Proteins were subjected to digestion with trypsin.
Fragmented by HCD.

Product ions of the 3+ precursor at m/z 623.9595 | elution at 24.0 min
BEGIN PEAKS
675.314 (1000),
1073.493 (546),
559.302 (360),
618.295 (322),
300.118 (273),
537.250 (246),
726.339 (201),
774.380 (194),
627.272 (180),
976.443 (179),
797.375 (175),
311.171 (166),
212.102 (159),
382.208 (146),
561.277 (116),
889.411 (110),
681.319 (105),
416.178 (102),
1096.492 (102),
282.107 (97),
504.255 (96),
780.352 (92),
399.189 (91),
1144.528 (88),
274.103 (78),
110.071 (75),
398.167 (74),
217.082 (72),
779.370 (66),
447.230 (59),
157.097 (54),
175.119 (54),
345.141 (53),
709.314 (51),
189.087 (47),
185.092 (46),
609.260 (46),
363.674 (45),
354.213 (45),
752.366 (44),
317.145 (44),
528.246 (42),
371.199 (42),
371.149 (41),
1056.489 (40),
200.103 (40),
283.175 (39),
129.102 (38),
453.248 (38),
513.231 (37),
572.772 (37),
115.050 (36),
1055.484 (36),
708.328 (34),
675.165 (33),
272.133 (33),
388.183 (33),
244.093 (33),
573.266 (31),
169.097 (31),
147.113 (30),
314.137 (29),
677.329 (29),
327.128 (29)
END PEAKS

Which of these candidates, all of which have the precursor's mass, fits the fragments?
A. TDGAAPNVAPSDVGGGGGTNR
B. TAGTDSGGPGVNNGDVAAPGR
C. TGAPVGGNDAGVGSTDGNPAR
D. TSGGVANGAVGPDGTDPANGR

Choice A (TDGAAPNVAPSDVGGGGGTNR).

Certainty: high
Peak assignments: 175.12 is y1+; 447.23 is y4+; 504.26 is y5+; 561.28 is y6+; 618.30 is y7+; 675.31 is y8+; 774.38 is y9+; 889.41 is y10+; 976.44 is y11+; 1073.49 is y12+; 537.25 is y12++; 1144.53 is y13+; 572.77 is y13++; 217.08 is b2+; 274.10 is b3+; 345.14 is b4+; 416.18 is b5+; 513.23 is b6+; 627.27 is b7+; 726.34 is b8+; 797.38 is b9+; 1096.49 is b12+; 272.13 is y2-NH3+; 1055.48 is y12-H2O+; 528.25 is y12-H2O++; 327.13 is b4-H2O+; 398.17 is b5-H2O+; 609.26 is b7-H2O+; 708.33 is b8-H2O+; 709.31 is b8-NH3+; 779.37 is b9-H2O+; 780.35 is b9-NH3+; 189.09 is a2+; 317.15 is a4+; 388.18 is a5+; 115.05 is internal-GG; 129.10 is internal-VG-CO; 157.10 is internal-VG; 169.10 is internal-AP; 185.09 is internal-PS; 200.10 is internal-GAA; 212.10 is internal-PN; 244.09 is internal-DGA; 282.11 is internal-PSD-H2O; 300.12 is internal-PSD; 311.17 is internal-PNV; 382.21 is internal-APNV; 399.19 is internal-PSDV; 1056.49 is y12-H2O+ isotope